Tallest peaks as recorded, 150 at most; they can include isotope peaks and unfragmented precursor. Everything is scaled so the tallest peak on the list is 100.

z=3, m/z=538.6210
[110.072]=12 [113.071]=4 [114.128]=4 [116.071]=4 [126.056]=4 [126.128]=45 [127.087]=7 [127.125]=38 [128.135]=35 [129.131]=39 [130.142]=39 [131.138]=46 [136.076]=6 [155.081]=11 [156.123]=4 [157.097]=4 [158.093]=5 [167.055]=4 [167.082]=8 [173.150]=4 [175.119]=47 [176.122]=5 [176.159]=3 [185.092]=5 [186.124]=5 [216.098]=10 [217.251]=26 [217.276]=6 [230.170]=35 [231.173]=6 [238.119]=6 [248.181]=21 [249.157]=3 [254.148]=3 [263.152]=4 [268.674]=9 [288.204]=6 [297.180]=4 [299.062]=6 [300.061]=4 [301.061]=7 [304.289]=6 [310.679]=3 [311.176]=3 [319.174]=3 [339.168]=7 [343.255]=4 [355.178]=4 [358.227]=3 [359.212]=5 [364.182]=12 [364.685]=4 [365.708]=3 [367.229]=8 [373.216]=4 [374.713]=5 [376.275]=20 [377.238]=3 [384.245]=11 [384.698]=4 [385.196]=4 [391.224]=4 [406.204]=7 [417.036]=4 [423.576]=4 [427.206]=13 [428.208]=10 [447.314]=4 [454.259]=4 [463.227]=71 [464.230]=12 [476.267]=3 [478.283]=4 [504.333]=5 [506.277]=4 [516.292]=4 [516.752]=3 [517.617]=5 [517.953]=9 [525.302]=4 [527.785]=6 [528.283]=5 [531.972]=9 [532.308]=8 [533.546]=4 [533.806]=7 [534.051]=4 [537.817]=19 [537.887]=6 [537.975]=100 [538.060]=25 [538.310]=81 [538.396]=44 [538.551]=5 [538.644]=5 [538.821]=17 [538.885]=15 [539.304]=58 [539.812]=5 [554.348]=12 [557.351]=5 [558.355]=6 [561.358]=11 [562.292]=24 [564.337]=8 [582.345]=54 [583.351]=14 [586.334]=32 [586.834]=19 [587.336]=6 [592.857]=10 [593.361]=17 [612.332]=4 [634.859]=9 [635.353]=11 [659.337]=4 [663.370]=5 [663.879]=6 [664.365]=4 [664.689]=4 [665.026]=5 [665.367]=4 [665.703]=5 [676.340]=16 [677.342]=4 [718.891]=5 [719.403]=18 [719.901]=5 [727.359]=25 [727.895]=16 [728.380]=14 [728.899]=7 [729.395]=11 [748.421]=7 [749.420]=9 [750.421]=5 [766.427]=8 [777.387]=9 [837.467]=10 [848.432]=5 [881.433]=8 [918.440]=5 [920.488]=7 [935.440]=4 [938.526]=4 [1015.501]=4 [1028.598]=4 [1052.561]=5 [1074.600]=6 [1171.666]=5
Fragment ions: 126.128 reporter, 127.125 reporter, 128.135 reporter, 129.131 reporter, 130.142 reporter, 131.138 reporter, 158.093 y1-NH3, 175.119 y1, 176.122 y1 M+1, 230.170 whole tag, 231.173 whole tag M+1, 319.174 y3, 384.245 b2, 406.204 y4, 463.227 y5, 464.230 y5 M+1, 516.752 y11^2, 554.348 a4, 562.292 y6, 564.337 b4-H2O, 582.345 b4, 583.351 b4 M+1, 676.340 y7, 677.342 y7 M+1, 748.421 b6-H2O, 766.427 b6, 777.387 y8, 837.467 b7, 848.432 y9, 918.440 y10-NH3, 935.440 y10, 938.526 b8, 1052.561 b9
Candidate peptides: {"(tmt)-PGPTPSATNVGSSGR": 0.99}
Modified residues: a TMT 6/10/11-plex tag on the N-terminus; Calculated mass: 1612.8372 Da; Backbone bonds with an ion: 11 of 14; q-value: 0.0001; Species: Rattus norvegicus; Neutral mass: 1612.841 Da; Residues whose order the peaks leave open: P1-G2, P3-T4, S13-G14

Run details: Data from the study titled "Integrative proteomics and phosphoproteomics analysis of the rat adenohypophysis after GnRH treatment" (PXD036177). The biological source of the sample is Rattus norvegicus. Recorded for this sample: material: adenohypophysis; multiplexed conditions: negative control and GnRH (gonadorelin) treated. Protease for the digest: trypsin. The measurements used Q Exactive HF as the mass spectrometer and HCD for fragmentation.